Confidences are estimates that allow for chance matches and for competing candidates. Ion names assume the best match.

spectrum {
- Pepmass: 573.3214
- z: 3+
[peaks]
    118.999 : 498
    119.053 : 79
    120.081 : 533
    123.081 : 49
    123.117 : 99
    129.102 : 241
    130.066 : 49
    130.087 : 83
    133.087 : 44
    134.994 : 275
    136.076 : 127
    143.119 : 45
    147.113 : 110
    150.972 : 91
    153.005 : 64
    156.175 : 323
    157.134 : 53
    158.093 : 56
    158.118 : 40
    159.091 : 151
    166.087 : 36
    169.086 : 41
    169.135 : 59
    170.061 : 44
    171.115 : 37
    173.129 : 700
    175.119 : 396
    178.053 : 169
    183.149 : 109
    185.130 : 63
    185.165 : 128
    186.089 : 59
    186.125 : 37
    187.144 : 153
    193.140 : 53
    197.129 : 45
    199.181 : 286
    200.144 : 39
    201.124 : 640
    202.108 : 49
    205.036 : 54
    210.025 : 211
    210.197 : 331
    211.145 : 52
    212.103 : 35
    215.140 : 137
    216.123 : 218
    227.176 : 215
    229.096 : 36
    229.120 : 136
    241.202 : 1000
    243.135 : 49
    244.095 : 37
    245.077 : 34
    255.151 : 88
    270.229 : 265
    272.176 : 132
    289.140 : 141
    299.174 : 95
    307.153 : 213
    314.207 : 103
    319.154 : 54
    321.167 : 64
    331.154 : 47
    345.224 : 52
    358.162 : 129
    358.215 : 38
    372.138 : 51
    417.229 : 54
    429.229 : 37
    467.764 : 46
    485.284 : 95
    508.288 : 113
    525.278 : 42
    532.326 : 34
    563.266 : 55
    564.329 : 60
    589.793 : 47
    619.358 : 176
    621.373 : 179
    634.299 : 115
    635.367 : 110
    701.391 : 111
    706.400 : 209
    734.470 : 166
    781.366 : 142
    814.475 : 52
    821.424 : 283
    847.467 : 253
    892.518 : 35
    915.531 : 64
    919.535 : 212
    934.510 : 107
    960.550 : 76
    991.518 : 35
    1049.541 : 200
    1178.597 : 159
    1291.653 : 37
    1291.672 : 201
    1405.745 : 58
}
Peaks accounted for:
- y(1) +R, 175.119
- y(4) +FNK, 564.329
- y(5) +A, 635.367
- y(6) +A, 706.400
- y(7) +D, 821.424
- y(8) +I, 934.510
- y(8)²⁺, 467.764
- y(9) +D, 1049.541
- y(9)²⁺, 525.278
- y(10) +E, 1178.597
- y(10)²⁺, 589.793
- y(11) +L, 1291.672
- b(2) +SI, 201.124
- b(3) +L, 314.207
- y(1)-NH3, 158.093
- a(2), 173.129
- internal LED, 358.162
- imm(F), 120.081
Peptide call: SILLLEDIDAAFNKR
Confidence in the match: 99%
PTMs: none; Monoisotopic mass: 1716.9410 Da; Error: +0.8 ppm; Explained intensity: 29%; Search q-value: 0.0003; Precursor neutral mass: 1716.942 Da; Order taken from the database: S1-I2, F12-K14

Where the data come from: The study covers Chlamydomonas reinhardtii and Saccharomyces cerevisiae. The sample: material: cell lysate; medium: full medium with 2% glucose; extract: GFP-Trap co-immunoprecipitation, on-bead tryptic digest. The sample was digested using trypsin. Tandem mass spectra were obtained on Q Exactive HF. Where isotope peaks gave a fragment's charge, it was converted to its singly charged m/z.